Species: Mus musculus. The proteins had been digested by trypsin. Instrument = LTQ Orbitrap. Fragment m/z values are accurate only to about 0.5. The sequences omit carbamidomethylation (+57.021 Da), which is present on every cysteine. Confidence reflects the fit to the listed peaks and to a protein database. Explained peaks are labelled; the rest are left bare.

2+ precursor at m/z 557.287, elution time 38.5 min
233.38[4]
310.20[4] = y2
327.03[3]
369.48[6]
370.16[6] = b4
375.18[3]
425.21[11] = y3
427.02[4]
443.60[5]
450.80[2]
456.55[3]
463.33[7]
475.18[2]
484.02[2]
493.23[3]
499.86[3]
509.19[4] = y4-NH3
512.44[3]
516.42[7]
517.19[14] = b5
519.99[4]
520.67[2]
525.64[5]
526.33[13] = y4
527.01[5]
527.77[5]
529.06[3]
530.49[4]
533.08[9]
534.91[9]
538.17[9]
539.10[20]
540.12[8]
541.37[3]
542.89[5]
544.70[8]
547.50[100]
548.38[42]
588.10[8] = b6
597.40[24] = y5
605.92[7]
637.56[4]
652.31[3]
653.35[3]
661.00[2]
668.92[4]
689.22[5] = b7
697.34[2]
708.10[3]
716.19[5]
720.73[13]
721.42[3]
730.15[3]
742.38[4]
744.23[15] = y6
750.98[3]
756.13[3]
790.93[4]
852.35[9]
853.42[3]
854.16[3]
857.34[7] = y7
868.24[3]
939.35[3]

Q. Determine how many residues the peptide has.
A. Residue count: 10.

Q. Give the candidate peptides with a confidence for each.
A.
1. GAQLFATDER[Label:13C(6)] - high

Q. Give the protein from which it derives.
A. tRNA N6-adenosine threonylcarbamoyltransferase (Osgep, Q8BWU5), residues 281 to 290.